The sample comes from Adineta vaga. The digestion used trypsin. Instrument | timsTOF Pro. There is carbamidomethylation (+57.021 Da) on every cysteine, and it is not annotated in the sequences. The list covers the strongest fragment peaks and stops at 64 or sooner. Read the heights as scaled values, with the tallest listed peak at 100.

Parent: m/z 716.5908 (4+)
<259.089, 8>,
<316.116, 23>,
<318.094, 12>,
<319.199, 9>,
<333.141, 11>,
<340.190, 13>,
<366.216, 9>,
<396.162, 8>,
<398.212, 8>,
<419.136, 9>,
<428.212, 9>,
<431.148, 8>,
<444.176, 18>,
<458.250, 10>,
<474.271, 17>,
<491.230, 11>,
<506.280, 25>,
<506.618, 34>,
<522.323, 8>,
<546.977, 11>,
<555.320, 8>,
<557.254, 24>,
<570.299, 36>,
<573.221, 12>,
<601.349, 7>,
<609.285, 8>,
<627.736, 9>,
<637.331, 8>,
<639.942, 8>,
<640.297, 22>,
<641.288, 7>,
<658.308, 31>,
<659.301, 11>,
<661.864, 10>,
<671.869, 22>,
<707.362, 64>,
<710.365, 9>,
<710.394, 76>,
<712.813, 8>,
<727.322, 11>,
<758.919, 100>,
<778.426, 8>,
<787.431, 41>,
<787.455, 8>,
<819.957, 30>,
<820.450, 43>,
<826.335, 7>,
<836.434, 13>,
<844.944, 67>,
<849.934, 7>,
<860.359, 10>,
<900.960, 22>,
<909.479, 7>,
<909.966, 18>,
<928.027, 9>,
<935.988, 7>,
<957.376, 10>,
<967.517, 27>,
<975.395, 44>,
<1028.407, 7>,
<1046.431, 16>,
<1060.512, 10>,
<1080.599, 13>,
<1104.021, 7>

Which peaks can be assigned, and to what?
319.199 → y3 +TAK
570.299 → y6 +GGH
707.362 → y7 +H
820.450 → y8 +I
967.517 → y9 +F
1080.599 → y10 +L
661.864 → y12^2+ +EL
710.394 → y13^2+ +P
758.919 → y14^2+ +P
506.280 → y14^3+
787.431 → y15^2+ +G
844.944 → y16^2+ +D
557.254 → b5
658.308 → b6 +T
860.359 → b8 +SD
975.395 → b9 +D
1046.431 → b10 +A
778.426 → y15-H2O^2+
836.434 → y16-NH3^2+
900.960 → y17-NH3^2+
935.988 → y18-H2O^2+
640.297 → b6-H2O
727.322 → b7-H2O
957.376 → b9-H2O
316.116 → internal GEE
318.094 → internal SDD
340.190 → internal PEL
444.176 → internal GEEQ
506.618 → y14^3+ M+1

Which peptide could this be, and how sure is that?
IGEEQTSDDAEDGPPELLFIHGGHTAK
How sure: very strong
Alternatives: none found

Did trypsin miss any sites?
It has none.

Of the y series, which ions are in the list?
y3, y6, y7, y8, y9, y10, y12, y13, y14, y15 and y16.